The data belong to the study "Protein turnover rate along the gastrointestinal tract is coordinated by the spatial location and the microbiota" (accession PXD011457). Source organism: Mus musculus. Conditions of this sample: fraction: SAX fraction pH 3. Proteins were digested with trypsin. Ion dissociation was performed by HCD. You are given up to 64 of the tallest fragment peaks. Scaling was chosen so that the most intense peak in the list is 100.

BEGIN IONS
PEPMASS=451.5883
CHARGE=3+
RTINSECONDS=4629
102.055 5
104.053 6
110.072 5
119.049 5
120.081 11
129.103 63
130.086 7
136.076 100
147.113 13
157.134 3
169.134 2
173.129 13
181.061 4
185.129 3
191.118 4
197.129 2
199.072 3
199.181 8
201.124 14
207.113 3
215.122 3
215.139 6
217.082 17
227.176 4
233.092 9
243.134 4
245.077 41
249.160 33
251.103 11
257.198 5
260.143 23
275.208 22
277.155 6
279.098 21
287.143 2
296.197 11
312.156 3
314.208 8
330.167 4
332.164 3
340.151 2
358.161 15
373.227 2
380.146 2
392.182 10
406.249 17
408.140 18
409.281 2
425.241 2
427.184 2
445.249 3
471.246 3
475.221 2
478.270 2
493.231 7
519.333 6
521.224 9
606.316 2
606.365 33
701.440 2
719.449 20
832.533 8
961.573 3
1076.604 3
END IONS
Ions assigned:
102.055  Imm-E
104.053  Imm-M
129.103  y1-H2O
130.086  y1-NH3
136.076  Imm-Y
147.113  y1
173.129  IS-CO internal
199.181  II-CO internal
201.124  IS internal
215.139  EI-CO internal
217.082  DE-CO internal
227.176  II internal
243.134  EI internal
245.077  DE internal
249.160  a2
251.103  YD-CO internal
257.198  y2-H2O
260.143  MK internal
275.208  y2
277.155  b2
279.098  YD internal
296.197  IIS-H2O internal
314.208  IIS internal
332.164  SLM internal
340.151  DEI-H2O internal
358.161  DEI internal
373.227  LMK internal
392.182  b3
406.249  y3
408.140  YDE internal
445.249  ISLM internal
471.246  DEII internal
493.231  a4
519.333  y4
521.224  b4
606.365  y5
701.440  y6-H2O
719.449  y6
832.533  y7
961.573  y8
1076.604  y9
Plausible peptides:
* LYDEIISLMKK [99%]
Theoretical neutral mass: 1351.7421 Da | Precursor error: +0.7 ppm | Explained intensity: 88% | Cleavages seen: 9 of 10 | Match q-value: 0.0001 | Neutral mass: 1351.743 Da | Residues the ladder does not order: L1-Y2